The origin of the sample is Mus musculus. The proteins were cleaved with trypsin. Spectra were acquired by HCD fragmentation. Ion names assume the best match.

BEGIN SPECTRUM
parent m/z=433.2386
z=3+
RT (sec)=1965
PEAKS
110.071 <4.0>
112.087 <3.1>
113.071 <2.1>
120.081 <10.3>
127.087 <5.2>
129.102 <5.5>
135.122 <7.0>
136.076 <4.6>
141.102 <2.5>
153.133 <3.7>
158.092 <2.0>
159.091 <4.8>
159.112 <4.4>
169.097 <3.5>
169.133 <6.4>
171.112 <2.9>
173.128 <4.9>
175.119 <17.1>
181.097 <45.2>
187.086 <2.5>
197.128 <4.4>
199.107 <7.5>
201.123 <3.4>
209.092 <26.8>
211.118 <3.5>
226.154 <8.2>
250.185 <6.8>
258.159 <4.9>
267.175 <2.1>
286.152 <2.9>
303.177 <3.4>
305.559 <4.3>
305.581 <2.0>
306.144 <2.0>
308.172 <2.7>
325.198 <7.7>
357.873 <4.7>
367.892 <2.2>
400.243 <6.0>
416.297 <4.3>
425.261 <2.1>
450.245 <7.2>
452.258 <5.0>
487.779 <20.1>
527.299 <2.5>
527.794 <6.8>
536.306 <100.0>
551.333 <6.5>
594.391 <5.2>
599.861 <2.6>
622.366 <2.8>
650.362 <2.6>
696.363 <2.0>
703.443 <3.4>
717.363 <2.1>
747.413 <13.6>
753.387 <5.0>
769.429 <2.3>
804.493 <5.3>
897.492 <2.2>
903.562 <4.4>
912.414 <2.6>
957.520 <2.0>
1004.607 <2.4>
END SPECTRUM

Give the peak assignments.
175.119 is y1 +R; 303.177 is y2 +Q; 450.245 is y3 +F; 650.362 is y5 +SL; 747.413 is y6 +P; 452.258 is y7++ +R; 487.779 is y8++ +A; 536.306 is y9++ +P; 357.873 is y9+++; 158.092 is y1-NH3; 286.152 is y2-NH3; 957.520 is y8-NH3; 527.299 is y9-H2O++; 527.794 is y9-NH3++; 209.092 is b2-H2O; 306.144 is b3-H2O; 717.363 is b7-H2O; 199.107 is a2; 141.102 is internal-PA-CO; 169.097 is internal-PA; 173.128 is internal-SL-CO; 201.123 is internal-SL; 325.198 is internal-PAR; 622.366 is internal-PARPSL; 112.087 is imm(R-NH3); 120.081 is imm(F)

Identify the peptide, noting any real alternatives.
  EPPARPSLFQR: near certain, 99%
Likely also present: VPPTVTSTVLKR (3+, m/z 433.27): 197.128 is b2; 416.297 is y3; 703.443 is y6; 804.493 is y7; 903.562 is y8; 1004.607 is y9